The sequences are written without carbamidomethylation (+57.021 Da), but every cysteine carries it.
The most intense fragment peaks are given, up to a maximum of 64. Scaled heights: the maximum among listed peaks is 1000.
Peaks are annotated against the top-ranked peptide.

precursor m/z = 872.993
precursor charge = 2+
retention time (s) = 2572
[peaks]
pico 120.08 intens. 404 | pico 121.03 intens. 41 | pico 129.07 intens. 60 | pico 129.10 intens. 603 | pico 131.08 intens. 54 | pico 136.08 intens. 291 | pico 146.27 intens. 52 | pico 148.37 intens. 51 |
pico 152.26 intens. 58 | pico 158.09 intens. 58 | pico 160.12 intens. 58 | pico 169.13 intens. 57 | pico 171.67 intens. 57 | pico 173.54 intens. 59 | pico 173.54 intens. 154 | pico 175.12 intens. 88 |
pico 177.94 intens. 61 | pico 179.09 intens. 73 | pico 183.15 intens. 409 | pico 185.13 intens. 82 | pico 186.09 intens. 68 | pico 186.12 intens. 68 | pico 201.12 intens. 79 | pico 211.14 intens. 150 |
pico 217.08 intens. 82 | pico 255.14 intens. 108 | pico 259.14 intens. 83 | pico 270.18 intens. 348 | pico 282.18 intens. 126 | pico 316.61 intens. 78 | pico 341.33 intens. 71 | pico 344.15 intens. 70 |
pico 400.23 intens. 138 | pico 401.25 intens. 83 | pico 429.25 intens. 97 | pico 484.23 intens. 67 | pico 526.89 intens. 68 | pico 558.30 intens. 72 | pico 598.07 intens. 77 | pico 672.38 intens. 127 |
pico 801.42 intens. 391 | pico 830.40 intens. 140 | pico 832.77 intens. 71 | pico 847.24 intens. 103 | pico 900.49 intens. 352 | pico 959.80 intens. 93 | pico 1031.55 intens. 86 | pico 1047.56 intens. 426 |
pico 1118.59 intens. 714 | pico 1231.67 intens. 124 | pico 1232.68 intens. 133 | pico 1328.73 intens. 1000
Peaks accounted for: 175.12 is y1 +R; 672.38 is y6; 801.42 is y7 +E; 900.49 is y8 +V; 1047.56 is y9 +F; 1118.59 is y10 +A; 1231.67 is y11 +I; 1328.73 is y12 +P; 270.18 is b3 +VGI; 158.09 is y1-NH3; 129.10 is a2; 183.15 is int(PI-CO); 185.13 is int(IA); 211.14 is int(PI); 282.18 is int(PIA); 429.25 is int(FPIA); 120.08 is F immonium; 1232.68 is y11 isotope
Leading candidate: VGIFPIAFVELNQAAR
P(correct): 99%
Bonds covered: 9 of 15; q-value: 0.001; Order not fixed by the main ion series: V1-I3, L11-A15

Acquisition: Enzymatic digestion was performed using trypsin. For these measurements the instrument was Orbitrap Fusion.